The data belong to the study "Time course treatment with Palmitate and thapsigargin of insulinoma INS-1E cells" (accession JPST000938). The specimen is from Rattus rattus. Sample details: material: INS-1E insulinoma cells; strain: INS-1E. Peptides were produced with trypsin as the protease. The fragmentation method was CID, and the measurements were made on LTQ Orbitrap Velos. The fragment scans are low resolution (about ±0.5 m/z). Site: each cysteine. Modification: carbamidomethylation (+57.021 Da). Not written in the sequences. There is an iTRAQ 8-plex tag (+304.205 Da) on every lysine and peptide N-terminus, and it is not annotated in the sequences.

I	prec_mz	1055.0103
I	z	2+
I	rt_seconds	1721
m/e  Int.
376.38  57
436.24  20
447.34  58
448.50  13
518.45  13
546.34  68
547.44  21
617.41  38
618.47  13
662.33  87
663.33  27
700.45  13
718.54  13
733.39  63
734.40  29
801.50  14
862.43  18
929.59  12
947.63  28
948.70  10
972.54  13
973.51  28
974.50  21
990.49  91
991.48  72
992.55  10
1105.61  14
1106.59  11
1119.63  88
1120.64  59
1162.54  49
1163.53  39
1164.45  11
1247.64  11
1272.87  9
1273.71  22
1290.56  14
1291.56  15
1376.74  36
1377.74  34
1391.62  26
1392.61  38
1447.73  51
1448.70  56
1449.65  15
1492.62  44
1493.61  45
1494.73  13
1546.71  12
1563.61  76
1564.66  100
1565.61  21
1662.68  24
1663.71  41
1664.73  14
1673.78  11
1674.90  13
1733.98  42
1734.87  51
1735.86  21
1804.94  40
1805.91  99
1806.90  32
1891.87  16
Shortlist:
1. AAVATTQGDQEAPETCR	confident, 99%
Modified residues: only the fixed ones; Chemical formula: C78[13C]7H141N26[15N]O33S; Error: -2.4 ppm; Share of listed intensity explained: 77%; Bonds covered: 13 of 16
Marked peaks:
- 376.38: b1
- 436.24: y3
- 447.34: b2
- 448.50: b2 isotope
- 518.45: a3
- 546.34: b3
- 547.44: b3 isotope
- 617.41: b4
- 618.47: b4 isotope
- 662.33: y5
- 663.33: y5 isotope
- 700.45: b5-H2O
- 718.54: b5
- 733.39: y6
- 734.40: y6 isotope
- 801.50: b6-H2O
- 862.43: y7
- 929.59: b7-H2O
- 947.63: b7
- 948.70: b7 isotope
- 972.54: y8-H2O
- 973.51: y8-NH3
- 974.50: y8-NH3 isotope
- 990.49: y8
- 991.48: y8 isotope
- 1105.61: y9
- 1106.59: y9 isotope
- 1119.63: b9
- 1120.64: b9 isotope
- 1162.54: y10
- 1163.53: y10 isotope
- 1247.64: b10
- 1290.56: y11
- 1291.56: y11 isotope
- 1376.74: b11
- 1377.74: b11 isotope
- 1391.62: y12
- 1447.73: b12
- 1448.70: b12 isotope
- 1492.62: y13
- 1493.61: y13 isotope
- 1546.71: y14-NH3
- 1563.61: y14
- 1662.68: y15
- 1673.78: b14
- 1674.90: b14 isotope
- 1733.98: y16
- 1734.87: y16 isotope